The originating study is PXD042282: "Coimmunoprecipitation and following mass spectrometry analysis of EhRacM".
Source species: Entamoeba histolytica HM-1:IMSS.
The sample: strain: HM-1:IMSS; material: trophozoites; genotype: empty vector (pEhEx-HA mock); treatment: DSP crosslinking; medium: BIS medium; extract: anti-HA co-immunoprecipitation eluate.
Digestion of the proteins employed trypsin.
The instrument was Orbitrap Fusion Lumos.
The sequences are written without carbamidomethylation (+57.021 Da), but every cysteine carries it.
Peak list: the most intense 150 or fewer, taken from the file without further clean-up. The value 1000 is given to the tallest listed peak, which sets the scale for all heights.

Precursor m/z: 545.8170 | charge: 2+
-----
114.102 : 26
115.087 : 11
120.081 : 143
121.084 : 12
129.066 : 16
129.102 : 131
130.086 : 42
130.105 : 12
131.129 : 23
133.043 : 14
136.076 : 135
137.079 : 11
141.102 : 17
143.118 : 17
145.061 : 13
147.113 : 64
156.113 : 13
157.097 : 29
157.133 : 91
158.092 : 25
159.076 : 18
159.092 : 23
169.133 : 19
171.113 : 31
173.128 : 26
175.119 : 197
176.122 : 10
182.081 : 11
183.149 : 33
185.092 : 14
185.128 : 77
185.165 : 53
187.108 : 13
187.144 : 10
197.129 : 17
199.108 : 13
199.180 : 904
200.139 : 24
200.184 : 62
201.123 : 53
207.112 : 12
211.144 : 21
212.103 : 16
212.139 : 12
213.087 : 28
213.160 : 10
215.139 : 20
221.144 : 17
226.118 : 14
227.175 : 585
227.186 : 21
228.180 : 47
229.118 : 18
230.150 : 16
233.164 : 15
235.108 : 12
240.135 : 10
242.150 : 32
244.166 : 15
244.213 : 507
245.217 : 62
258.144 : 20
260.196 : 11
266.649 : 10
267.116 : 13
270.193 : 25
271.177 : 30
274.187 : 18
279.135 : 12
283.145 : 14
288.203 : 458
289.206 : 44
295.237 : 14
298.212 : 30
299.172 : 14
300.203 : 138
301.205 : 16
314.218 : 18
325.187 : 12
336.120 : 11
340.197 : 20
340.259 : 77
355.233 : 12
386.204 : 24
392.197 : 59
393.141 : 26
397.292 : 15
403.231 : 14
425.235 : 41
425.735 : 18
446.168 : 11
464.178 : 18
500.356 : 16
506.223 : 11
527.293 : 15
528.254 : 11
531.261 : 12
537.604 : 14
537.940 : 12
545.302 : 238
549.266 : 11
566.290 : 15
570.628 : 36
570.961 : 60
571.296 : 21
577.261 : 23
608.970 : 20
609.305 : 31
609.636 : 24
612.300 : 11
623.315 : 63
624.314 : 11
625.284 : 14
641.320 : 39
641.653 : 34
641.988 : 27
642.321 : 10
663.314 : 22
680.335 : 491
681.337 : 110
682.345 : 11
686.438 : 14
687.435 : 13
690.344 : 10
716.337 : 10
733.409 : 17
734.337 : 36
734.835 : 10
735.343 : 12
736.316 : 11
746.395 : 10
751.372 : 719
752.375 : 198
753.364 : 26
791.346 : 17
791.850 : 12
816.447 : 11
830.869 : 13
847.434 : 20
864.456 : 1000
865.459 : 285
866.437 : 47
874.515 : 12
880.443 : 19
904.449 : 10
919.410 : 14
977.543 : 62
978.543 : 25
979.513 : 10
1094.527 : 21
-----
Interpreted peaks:
  175.119 y1 +R
  288.203 y2 +L
  403.231 y3 +D
  566.290 y4 +Y
  623.315 y5 +G
  680.335 y6 +G
  751.372 y7 +A
  864.456 y8 +I
  977.543 y9 +I
  227.175 b2 +II
  340.259 b3 +I
  158.092 y1-NH3
  270.193 y2-H2O
  271.177 y2-NH3
  386.204 y3-NH3
  549.266 y4-NH3
  663.314 y6-NH3
  847.434 y8-NH3
  199.180 a2
  129.066 AG internal
  157.133 IA-CO internal
  185.128 IA internal
  201.123 DL-CO internal
  229.118 DL internal
  242.150 IAG internal
  298.212 IIA internal
  299.172 IAGG internal
  336.120 GYD internal
  355.233 IIAG internal
  393.141 GGYD internal
  136.076 imm(Y)
  137.079 imm(Y)+i
  176.122 y1+i
  200.184 a2+i
  228.180 b2+i
  289.206 y2+i
  624.314 y5+i
  681.337 y6+i
  682.345 y6+2i
  752.375 y7+i
  865.459 y8+i
  978.543 y9+i
Suggested sequence: IIIAGGYDLR [99%]
Mods: none
Elemental formula: C50H83N13O14
Calculated mass: 1089.6182 Da
Precursor error: +1.1 ppm
Share of listed intensity explained: 66%
Observed mass: 1089.619 Da
Residues whose order the peaks leave open: none